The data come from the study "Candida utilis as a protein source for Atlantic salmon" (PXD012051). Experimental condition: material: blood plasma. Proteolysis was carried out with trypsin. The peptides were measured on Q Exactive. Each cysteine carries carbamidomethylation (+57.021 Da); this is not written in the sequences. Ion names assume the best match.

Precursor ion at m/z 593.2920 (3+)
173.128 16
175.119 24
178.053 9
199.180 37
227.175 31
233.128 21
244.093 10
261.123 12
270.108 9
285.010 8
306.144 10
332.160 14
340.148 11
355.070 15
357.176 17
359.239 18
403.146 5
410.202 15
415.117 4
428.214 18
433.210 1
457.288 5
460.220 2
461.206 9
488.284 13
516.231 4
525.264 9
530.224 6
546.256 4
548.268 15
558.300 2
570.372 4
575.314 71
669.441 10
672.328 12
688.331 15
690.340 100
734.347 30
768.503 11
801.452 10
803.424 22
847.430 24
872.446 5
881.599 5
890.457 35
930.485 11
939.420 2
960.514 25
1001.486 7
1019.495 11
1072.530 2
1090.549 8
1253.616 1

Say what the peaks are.
175.119 (y1 +R); 359.239 (y3 +AL); 488.284 (y4 +E); 575.314 (y5 +S); 690.340 (y6 +D); 803.424 (y7 +L); 890.457 (y8 +S); 1019.495 (y9 +E); 244.093 (b2 +QD); 357.176 (b3 +L); 428.214 (b4 +A); 525.264 (b5 +P); 688.331 (b6 +Y); 672.328 (y6-H2O); 872.446 (y8-H2O); 1001.486 (y9-H2O); 1072.530 (y10-H2O); 340.148 (b3-NH3); 410.202 (b4-H2O); 233.128 (PY-CO internal); 261.123 (PY internal); 332.160 (APY internal); 403.146 (DSEA internal); 461.206 (PYAE internal)

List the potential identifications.
QDLAPYAESLDSEALR
Confidence in the match: very strong, 99%
Could also be: nothing close

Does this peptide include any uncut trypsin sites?
Zero missed sites.

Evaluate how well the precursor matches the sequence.
m/z (calc) = 593.2916; error = +0.7 ppm.